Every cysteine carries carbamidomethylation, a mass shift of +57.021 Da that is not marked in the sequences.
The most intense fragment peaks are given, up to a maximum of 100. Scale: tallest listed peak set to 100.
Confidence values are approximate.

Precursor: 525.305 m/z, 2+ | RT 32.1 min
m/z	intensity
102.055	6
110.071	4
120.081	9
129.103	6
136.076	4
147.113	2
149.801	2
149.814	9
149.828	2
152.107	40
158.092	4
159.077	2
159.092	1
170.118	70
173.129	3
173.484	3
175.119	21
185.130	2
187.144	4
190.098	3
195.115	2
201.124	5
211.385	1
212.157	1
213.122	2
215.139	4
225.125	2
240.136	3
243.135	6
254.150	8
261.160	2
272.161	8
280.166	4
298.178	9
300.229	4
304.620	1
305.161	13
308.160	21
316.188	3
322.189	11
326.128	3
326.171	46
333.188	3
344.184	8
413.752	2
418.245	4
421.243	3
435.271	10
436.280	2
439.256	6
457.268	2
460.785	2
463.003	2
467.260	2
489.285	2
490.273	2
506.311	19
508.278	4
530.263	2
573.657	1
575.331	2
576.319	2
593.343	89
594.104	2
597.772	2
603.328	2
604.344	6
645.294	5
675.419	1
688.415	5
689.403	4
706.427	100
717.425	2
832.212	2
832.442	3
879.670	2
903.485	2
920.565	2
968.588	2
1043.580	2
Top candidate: EK[+86.0368]LSAIFR - 60%; alternatively EK[+86.0368]LSALFR - 30%
Labelled peaks (top candidate):
706.43,y6
593.34,y5
326.17,b2-H2O
175.12,y1
506.31,y4
305.16,y2-NH3
322.19,y2
435.27,y3
120.08,Imm-F
344.18,b2
254.15,internal-LSA-H2O
272.16,internal-LSA
439.26,b3-H2O
102.06,a1
201.12,internal-LS
688.42,y6-H2O
418.25,y3-NH3
158.09,y1-NH3
689.40,y6-NH3
316.19,a2
173.13,internal-LS-CO
576.32,y5-NH3
489.29,y4-NH3
575.33,y5-H2O
261.16,internal-IF
159.08,internal-SA
920.57,y7
457.27,b3
185.13,internal-AI
460.79,y7²⁺

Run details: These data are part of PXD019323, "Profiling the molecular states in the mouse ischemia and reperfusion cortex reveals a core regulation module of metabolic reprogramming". Sample organism: Mus musculus. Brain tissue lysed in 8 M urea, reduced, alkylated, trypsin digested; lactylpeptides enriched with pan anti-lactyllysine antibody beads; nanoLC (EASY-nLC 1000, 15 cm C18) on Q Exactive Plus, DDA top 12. The protease here was trypsin. Fragment spectra were generated by HCD and measured on Q Exactive Plus.